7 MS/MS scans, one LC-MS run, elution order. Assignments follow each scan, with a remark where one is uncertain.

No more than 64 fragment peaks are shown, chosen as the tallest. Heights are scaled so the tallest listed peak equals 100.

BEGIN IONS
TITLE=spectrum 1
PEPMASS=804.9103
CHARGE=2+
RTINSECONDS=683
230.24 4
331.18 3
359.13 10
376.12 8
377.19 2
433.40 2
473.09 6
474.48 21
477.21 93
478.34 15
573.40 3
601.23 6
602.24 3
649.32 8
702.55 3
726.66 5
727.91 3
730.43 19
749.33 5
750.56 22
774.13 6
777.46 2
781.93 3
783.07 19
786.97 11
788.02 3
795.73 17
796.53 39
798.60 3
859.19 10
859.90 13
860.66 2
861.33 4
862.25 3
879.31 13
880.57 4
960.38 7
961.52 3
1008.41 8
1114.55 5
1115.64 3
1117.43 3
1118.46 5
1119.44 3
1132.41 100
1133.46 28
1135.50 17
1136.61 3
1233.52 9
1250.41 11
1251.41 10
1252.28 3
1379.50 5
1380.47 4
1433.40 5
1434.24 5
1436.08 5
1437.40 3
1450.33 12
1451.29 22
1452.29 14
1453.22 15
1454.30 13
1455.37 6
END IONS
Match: [TMT6plex]-ENQEETGN[Deamidated]TK[TMT6plex]
Posterior probability: 0.99
Mods: a TMT 6/10/11-plex tag on the N-terminus, deamidation on N8 and a TMT 6/10/11-plex tag on K10
Bonds covered: 8 of 9
Source protein: Ermin (Ermn, Q5EBJ4)
Protein positions: 56-65
Peak annotations: a1 331.18 | b1 359.13 | y1 376.12 | y1 13C 377.19 | b2 473.09 | y2 477.21 | y2 13C 478.34 | a3 573.40 | b3 601.23 | b3 13C 602.24 | y4 649.32 | b4 730.43 | y5 750.56 | p-H2O²⁺ 795.73 | b5 859.19 | y6-H2O 861.33 | y6-H2O 13C 862.25 | y6 879.31 | b6 960.38 | b6 13C 961.52 | y7 1008.41 | b8-H2O 1114.55 | b8-H2O 13C 1115.64 | y8-H2O 1118.46 | b8 1132.41 | b8 13C 1133.46 | b9 1233.52 | y9 1250.41 | y9 13C 1251.41

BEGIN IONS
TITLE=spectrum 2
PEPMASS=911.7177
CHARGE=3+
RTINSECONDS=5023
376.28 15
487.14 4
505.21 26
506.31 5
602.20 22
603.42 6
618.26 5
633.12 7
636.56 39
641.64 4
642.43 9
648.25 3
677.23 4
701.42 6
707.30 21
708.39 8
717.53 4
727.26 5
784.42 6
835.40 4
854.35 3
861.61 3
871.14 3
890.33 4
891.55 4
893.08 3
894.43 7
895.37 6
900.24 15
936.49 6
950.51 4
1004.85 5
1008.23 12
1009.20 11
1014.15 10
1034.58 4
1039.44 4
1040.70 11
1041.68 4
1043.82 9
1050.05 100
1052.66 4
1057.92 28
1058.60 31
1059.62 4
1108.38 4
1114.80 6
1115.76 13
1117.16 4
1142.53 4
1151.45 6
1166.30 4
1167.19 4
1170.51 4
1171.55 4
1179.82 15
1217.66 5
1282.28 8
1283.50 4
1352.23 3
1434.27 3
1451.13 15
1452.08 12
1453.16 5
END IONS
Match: NADMSEDM[Oxidation]QQDAVDC[Carbamidomethyl]ATQAMEK[TMT6plex]
Posterior probability: 0.95
Mods: oxidation on M8, carbamidomethylation on C15 and a TMT 6/10/11-plex tag on K22
Bonds covered: 9 of 21
Source protein: Dynein light chain 2, cytoplasmic (DYNLL2, Q96FJ2)
Protein positions: 10-31
Peak annotations: y1 376.28 | y2-H2O 487.14 | y2 505.21 | y2 13C 506.31 | y3-H2O 618.26 | y3 636.56 | b6 648.25 | y4 707.30 | y4 13C 708.39 | y12²⁺ 784.42 | y5 835.40 | b8-NH3 893.08 | y6 936.49 | b18²⁺ 1014.15 | b19-H2O²⁺ or b19-NH3²⁺ 1040.70 | y16²⁺ 1043.82 | b20²⁺ 1114.80 | y18²⁺ 1151.45 | b10 1166.30 | b21²⁺ 1179.82

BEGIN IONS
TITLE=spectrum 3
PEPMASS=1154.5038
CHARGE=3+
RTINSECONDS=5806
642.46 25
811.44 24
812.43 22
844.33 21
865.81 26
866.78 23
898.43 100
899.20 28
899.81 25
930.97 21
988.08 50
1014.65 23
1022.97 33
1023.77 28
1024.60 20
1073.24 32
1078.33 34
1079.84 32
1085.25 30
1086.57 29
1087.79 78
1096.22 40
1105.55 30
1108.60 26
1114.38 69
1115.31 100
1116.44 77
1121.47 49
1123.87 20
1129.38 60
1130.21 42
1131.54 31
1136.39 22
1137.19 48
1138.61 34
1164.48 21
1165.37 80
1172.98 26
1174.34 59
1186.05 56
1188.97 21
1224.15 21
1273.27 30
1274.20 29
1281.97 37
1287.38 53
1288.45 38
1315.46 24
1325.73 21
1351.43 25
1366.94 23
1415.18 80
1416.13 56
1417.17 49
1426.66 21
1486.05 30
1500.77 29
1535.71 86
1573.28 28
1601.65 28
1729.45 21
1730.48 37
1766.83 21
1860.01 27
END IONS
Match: [TMT6plex]-SPDLSN[Deamidated]QNSDQANEEWETASESSDFASER isolated at M+1
Posterior probability: 0.60
Also possible: [TMT6plex]-SPDLSNQN[Deamidated]SDQANEEWETASESSDFASER isolated at M+1 - 0.20
Peak annotations (best match): y7 811.44 | b6 844.33 | y15²⁺ or b14²⁺ 865.81 | y8 898.43 | y18²⁺ 1022.97 | b8 or y19²⁺ 1086.57 | b17²⁺ 1087.79 | y10 1114.38 | b18-H2O²⁺ 1129.38 | b18²⁺ 1138.61 | b19²⁺ 1174.34 | b21²⁺ 1281.97 | b22²⁺ 1325.73 | y24²⁺ 1366.94 | y13 1415.18 | y13 13C 1416.13 | b24²⁺ 1426.66 | b26²⁺ 1535.71 | b13 or y14 1601.65 | y15 or b14 1730.48

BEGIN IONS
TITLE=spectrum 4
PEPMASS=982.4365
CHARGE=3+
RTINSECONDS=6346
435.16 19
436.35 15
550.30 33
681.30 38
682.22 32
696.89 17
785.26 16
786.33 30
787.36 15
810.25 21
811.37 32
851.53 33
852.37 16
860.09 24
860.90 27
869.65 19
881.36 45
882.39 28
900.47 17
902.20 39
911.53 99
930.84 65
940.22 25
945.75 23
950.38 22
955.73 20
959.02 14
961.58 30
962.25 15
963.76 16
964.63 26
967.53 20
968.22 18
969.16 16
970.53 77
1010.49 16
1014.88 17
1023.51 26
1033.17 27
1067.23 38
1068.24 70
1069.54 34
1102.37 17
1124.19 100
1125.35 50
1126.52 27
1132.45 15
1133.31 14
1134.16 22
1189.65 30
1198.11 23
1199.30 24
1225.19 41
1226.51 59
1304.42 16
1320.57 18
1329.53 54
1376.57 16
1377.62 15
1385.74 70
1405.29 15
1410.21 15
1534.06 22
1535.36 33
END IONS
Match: [TMT6plex]-VQEAQDSDSDTEGGATGGEAEMDFLR isolated at M+1
Posterior probability: 0.98
Mods: a TMT 6/10/11-plex tag on the N-terminus
Bonds covered: 13 of 25
Source protein: NAD-dependent protein deacetylase sirtuin-2 (Sirt2, Q8VDQ8)
Protein positions: 17-42
Peak annotations: y3 435.16 | y4 550.30 | y5 681.30 | y14-H2O²⁺ 696.89 | b5 785.26 | y6 810.25 | b15-H2O²⁺ 851.53 | y7 881.36 | b6 900.47 | b18-H2O²⁺ 959.02 | b18²⁺ 968.22 | y8 1010.49 | y9 1067.23 | b20²⁺ 1068.24 | b8 1102.37 | b21²⁺ 1132.45 | b22²⁺ 1198.11 | b10 1304.42 | b24²⁺ 1329.53 | b25-H2O²⁺ 1376.57 | b25²⁺ 1385.74

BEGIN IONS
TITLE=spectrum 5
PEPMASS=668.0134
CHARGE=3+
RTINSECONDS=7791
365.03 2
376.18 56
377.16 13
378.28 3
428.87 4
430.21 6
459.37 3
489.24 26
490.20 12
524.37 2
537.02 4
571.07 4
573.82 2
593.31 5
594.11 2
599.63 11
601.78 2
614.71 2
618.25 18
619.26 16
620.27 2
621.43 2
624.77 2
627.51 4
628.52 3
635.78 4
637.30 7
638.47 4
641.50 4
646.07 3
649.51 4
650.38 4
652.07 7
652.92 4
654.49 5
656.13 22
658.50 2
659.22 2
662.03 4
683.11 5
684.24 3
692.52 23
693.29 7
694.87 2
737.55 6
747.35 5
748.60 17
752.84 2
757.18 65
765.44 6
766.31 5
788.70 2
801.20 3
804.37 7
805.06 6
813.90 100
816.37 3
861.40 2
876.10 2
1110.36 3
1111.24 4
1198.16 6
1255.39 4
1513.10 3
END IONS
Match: [TMT6plex]-FFIQDDDSGEELK[TMT6plex] isolated at M+1
Posterior probability: 0.95
Mods: a TMT 6/10/11-plex tag on the N-terminus and a TMT 6/10/11-plex tag on K13
Bonds covered: 7 of 12
Peak annotations: y1 376.18 | y2 489.24 | b8²⁺ 599.63 | y3 618.25 | b3 637.30 | b10²⁺ 692.52 | b11²⁺ 757.18 | b4 765.44 | b7 1110.36

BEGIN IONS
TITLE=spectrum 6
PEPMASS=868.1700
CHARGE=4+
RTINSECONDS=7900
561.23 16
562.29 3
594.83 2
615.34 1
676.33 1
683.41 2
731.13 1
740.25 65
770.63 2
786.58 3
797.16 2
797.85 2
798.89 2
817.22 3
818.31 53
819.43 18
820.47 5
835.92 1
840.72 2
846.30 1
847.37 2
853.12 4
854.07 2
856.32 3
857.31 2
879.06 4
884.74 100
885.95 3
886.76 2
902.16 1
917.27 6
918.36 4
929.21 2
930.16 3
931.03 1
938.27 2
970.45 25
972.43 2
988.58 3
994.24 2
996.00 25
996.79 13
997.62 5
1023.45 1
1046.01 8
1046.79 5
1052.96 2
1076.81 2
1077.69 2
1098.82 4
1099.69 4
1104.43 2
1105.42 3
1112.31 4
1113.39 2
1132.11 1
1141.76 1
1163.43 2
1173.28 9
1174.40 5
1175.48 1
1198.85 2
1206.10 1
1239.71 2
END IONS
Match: [TMT6plex]-MENVDVRDEWQDEDLPRPLPEDTGVER isolated at M+1
Posterior probability: 0.98
Mods: a TMT 6/10/11-plex tag on the N-terminus
Bonds covered: 5 of 26
Source protein: Caytaxin (Atcay, Q8BHE3)
Protein positions: 10-36
Peak annotations: y5 561.23 | y5 13C 562.29 | y13²⁺ 740.25 | b5 818.31 | b5 13C 819.43 | y22³⁺ 884.74 | b6 917.27 | b6 13C 918.36 | b22³⁺ 970.45 | b14²⁺ 996.00 | y10 1112.31 | y10 13C 1113.39

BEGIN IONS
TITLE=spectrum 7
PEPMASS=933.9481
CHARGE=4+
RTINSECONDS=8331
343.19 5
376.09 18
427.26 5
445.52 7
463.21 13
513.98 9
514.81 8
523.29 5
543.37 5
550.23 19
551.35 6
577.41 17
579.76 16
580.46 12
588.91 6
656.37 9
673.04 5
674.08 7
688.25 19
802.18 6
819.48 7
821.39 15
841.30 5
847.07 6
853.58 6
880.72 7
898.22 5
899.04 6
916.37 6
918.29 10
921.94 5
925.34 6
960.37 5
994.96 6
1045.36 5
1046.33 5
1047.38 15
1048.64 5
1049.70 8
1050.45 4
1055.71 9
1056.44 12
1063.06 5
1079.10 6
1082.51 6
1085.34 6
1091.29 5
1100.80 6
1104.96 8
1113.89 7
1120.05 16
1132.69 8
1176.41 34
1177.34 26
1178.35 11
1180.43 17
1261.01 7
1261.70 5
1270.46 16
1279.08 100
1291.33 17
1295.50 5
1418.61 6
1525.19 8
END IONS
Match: [TMT6plex]-DQTVESSSLPMESQEEEATEN[Deamidated]STLESLSSK[TMT6plex] isolated at M+1
Posterior probability: 0.65
Also possible: [TMT6plex]-DQTVESSSLPMESQ[Deamidated]EEEATENSTLESLSSK[TMT6plex] isolated at M+1 - 0.10; [TMT6plex]-DQTVESSSLPMESQEEEATENSTLESLSSK[TMT6plex] isolated at M+2 - 0.05
Either deamidation, or the instrument picked a heavier isotope.
Peak annotations (best match): y1 376.09 | y2 463.21 | y3 550.23 | y3 13C 551.35 | b5 802.18 | b8-H2O 1045.36 | b8-NH3 1046.33 | y17-H2O²⁺ 1047.38 | y17²⁺ 1056.44 | b9 1176.41 | b9 13C 1177.34 | y9 1180.43 | y21²⁺ 1279.08 | y10 1295.50

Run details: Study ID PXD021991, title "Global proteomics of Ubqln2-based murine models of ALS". The study's record names Homo sapiens and Mus musculus. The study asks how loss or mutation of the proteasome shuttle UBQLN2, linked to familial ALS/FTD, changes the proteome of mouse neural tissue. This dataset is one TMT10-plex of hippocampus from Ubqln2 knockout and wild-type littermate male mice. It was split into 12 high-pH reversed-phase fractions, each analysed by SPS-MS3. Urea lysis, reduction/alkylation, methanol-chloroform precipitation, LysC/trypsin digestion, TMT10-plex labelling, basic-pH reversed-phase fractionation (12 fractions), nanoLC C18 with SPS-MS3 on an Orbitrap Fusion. Sample conditions: material: hippocampus; tmt channels: Ubqln2 knockout and wild type littermates mixed; method: TMT10-plex SPS-MS3, Orbitrap Fusion; fraction: 4. The digesting enzyme was trypsin. Fragmentation | CID. Low-resolution MS/MS; allow 0.5 m/z on fragment masses.